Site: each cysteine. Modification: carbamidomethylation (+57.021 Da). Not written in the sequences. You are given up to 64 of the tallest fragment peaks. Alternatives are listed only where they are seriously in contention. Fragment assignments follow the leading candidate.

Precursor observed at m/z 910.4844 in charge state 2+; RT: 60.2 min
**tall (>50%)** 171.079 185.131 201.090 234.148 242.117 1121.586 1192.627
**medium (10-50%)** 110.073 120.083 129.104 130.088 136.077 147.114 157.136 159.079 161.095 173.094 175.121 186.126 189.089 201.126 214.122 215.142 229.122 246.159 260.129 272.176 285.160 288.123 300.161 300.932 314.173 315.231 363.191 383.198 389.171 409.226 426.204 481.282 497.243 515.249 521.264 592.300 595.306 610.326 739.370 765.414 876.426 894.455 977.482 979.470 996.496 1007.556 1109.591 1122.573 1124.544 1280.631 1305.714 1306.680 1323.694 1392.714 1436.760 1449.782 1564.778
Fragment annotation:
175.121  y1 +R
246.159  y2 +A
409.226  y3 +Y
595.306  y4 +W
765.414  y6 +GL
894.455  y7 +E
1007.556  y8 +L
1121.586  y9 +N
1192.627  y10 +A
1305.714  y11 +I
1449.782  y13 +GS
1564.778  y14 +D
185.131  b2 +IA
515.249  b6
497.243  b6-H2O
610.326  b7-H2O
157.136  a2
300.161  internal LEG
136.077  imm. Y
First choice: IAADGSIANLEGLWYAR
Estimated probability: 99%
Other candidates: n/a
Formula: C82H126N22O25 | Calculated mass: 1818.9264 Da | Intensity explained: 34% | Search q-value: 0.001 | Measured neutral mass: 1818.954 Da | Termini: one end was not made by the enzyme

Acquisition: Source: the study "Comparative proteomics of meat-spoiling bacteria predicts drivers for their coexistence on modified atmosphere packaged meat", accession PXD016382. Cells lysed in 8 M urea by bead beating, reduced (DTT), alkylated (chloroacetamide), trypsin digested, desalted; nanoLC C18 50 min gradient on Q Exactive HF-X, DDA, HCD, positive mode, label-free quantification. Experimental condition: material: bacterial cells; medium: meat simulation medium; time: exponential growth phase. Digestion was done with trypsin. MS2 spectra: HCD, acquired on Q Exactive HF-X.